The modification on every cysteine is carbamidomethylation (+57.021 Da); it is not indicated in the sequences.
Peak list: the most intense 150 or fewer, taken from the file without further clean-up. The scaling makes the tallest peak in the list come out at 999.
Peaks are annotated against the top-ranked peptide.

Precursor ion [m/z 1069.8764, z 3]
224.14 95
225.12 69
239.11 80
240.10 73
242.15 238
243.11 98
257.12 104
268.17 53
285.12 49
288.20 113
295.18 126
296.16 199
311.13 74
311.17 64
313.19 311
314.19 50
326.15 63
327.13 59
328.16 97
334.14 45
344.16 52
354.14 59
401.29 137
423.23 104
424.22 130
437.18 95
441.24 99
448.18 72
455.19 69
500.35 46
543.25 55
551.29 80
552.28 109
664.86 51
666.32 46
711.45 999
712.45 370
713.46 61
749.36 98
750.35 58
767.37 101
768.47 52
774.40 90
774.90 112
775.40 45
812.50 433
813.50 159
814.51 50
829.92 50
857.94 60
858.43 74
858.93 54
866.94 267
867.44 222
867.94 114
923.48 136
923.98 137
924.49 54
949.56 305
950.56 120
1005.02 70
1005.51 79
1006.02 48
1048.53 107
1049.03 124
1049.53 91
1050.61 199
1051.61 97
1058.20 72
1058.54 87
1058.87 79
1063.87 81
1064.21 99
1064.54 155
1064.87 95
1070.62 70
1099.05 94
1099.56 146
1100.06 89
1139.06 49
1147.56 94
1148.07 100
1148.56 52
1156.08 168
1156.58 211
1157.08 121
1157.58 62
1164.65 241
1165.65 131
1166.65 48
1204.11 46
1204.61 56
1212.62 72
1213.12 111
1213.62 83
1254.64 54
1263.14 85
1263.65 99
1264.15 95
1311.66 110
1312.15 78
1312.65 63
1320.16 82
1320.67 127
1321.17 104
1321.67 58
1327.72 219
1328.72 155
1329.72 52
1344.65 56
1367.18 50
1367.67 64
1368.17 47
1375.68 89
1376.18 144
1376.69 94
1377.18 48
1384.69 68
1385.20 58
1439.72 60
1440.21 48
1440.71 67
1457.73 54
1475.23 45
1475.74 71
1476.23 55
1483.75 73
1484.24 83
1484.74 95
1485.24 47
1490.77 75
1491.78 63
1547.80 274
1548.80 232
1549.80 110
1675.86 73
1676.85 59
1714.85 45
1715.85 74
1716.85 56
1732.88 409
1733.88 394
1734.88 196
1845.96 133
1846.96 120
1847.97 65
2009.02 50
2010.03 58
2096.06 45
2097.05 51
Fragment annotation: 288.20 = y2 | 401.29 = y3 | 500.35 = y4 | 711.45 = y6 | 812.50 = y7 | 949.56 = y8 | 1050.61 = y9 | 1164.65 = y10 | 1327.72 = y11 | 1490.77 = y12 | 1547.80 = y13 | 774.40 = y13^2 | 1675.86 = y14 | 1732.88 = y15 | 866.94 = y15^2 | 1845.96 = y16 | 923.48 = y16^2 | 2009.02 = y17 | 1005.02 = y17^2 | 2096.06 = y18 | 1048.53 = y18^2 | 1099.05 = y19^2 | 1156.08 = y20^2 | 1212.62 = y21^2 | 1263.14 = y22^2 | 1320.16 = y23^2 | 1483.75 = y26^2 | 242.15 = b2 | 313.19 = b3 | 441.24 = b4 | 829.92 = y14-NH3^2 | 1714.85 = y15-H2O | 1715.85 = y15-NH3 | 857.94 = y15-H2O^2 | 858.43 = y15-NH3^2 | 1147.56 = y20-NH3^2 | 1254.64 = y22-NH3^2 | 1311.66 = y23-NH3^2 | 1375.68 = y24-NH3^2 | 1439.72 = y25-NH3^2 | 224.14 = b2-H2O | 225.12 = b2-NH3 | 295.18 = b3-H2O | 296.16 = b3-NH3 | 423.23 = b4-H2O | 424.22 = b4-NH3 | 551.29 = b5-H2O | 552.28 = b5-NH3 | 666.32 = b6-NH3 | 767.37 = b7-NH3 | 1344.65 = b12-H2O | 1457.73 = b13-H2O | 1063.87 = p-H2O^3 | 239.11 = int. TH | 243.11 = int. QN | 257.12 = int. QQ | 311.17 = int. PNV | 326.15 = int. QNT-H2O | 328.16 = int. AQQ | 344.16 = int. QNT | 314.19 = b3+i | 712.45 = y6+i | 713.46 = y6+2i | 774.90 = y13^2+i | 775.40 = y13^2+2i | 813.50 = y7+i | 814.51 = y7+2i | 858.93 = y15-NH3^2+i | 867.44 = y15^2+i | 867.94 = y15^2+2i | 923.98 = y16^2+i | 924.49 = y16^2+2i | 950.56 = y8+i | 1005.51 = y17^2+i | 1006.02 = y17^2+2i | 1049.03 = y18^2+i | 1049.53 = y18^2+2i | 1051.61 = y9+i | 1064.21 = p-H2O^3+i | 1064.54 = p-H2O^3+2i | 1064.87 = p-H2O^3+3i | 1099.56 = y19^2+i | 1100.06 = y19^2+2i | 1148.07 = y20-NH3^2+i | 1148.56 = y20-NH3^2+2i | 1156.58 = y20^2+i | 1157.08 = y20^2+2i | 1157.58 = y20^2+3i | 1165.65 = y10+i | 1166.65 = y10+2i | 1213.12 = y21^2+i | 1213.62 = y21^2+2i | 1263.65 = y22^2+i | 1264.15 = y22^2+2i | 1312.15 = y23-NH3^2+i | 1312.65 = y23-NH3^2+2i | 1320.67 = y23^2+i | 1321.17 = y23^2+2i | 1321.67 = y23^2+3i | 1328.72 = y11+i | 1329.72 = y11+2i | 1376.18 = y24-NH3^2+i | 1376.69 = y24-NH3^2+2i | 1377.18 = y24-NH3^2+3i | 1440.21 = y25-NH3^2+i | 1440.71 = y25-NH3^2+2i | 1484.24 = y26^2+i | 1484.74 = y26^2+2i | 1485.24 = y26^2+3i | 1491.78 = y12+i | 1548.80 = y13+i | 1549.80 = y13+2i | 1676.85 = y14+i | 1716.85 = y15-NH3+i | 1733.88 = y15+i | 1734.88 = y15+2i | 1846.96 = y16+i | 1847.97 = y16+2i | 2010.03 = y17+i
Interpretation: QIAQQNTLNTSYIGQGYYNTHTPNVILR
Conf.: 99%
Mods: none; Intensity explained: 88%; Bond coverage: 24 of 27; From protein: Glycine dehydrogenase (decarboxylating) (gcvP, B6ES35); Position in protein: 73-100; Protein's organism: Aliivibrio salmonicida; Observed mass: 3206.607 Da; Order not shown by the fragments: Q1-I2, P23-N24, L27-R28

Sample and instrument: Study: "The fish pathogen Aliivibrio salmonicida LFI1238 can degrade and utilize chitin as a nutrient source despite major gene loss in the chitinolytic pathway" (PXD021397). Sampled organism(s): Aliivibrio salmonicida LFI1238. Sample conditions: strain: LFI1238; medium: minimal medium with 1% beta-chitin as sole carbon source; time: mid-exponential phase. The digesting enzyme was trypsin. MS instrument: Q Exactive | fragmentation: HCD.